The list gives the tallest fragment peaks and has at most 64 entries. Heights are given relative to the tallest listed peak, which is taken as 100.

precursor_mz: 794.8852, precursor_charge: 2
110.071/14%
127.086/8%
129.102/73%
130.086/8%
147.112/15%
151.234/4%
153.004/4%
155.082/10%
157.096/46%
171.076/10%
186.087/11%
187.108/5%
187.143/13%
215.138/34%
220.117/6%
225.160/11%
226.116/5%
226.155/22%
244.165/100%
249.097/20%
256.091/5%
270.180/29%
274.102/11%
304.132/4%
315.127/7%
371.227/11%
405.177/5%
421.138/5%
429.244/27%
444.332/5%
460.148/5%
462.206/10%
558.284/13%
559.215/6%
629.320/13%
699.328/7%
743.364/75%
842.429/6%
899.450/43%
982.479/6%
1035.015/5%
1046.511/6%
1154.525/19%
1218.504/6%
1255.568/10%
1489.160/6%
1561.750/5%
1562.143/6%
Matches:
#1 GVLTGDM[Oxidation]GVNAEGQPK (0.99)
Mods: oxidation on M7
Molecular formula: C65H109N19O25S
Monoisotopic mass: 1587.7563 Da
Mass error: -0.3 ppm
Explained intensity: 74%
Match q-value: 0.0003
Order not fixed by the main ion series: G1-V2, G5-M7, G13-Q14
Fragment assignments:
110.071/14% ?
127.086/8% ?
129.102/73% a2
130.086/8% y1-NH3
147.112/15% y1
151.234/4% ?
153.004/4% ?
155.082/10% ?
157.096/46% b2
171.076/10% ?
186.087/11% NA internal
187.108/5% ?
187.143/13% LT-CO internal
215.138/34% LT internal
220.117/6% ?
225.160/11% ?
226.116/5% QP internal
226.155/22% y2-H2O
244.165/100% y2
249.097/20% ?
256.091/5% TGD-H2O internal
270.180/29% b3
274.102/11% TGD internal
304.132/4% M[Oxidation]GV internal
315.127/7% NAE internal
371.227/11% b4
405.177/5% ?
421.138/5% TGDM[Oxidation] internal
429.244/27% y4
444.332/5% ?
460.148/5% ?
462.206/10% ?
558.284/13% y5
559.215/6% ?
629.320/13% y6
699.328/7% ?
743.364/75% y7
842.429/6% y8
899.450/43% y9
982.479/6% ?
1035.015/5% ?
1046.511/6% ?
1154.525/19% ?
1218.504/6% ?
1255.568/10% ?
1489.160/6% ?
1561.750/5% ?
1562.143/6% ?

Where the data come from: Proteins were cut into peptides with trypsin. Instrument = Q Exactive. The software merged each recognised isotope cluster into one peak at charge 1.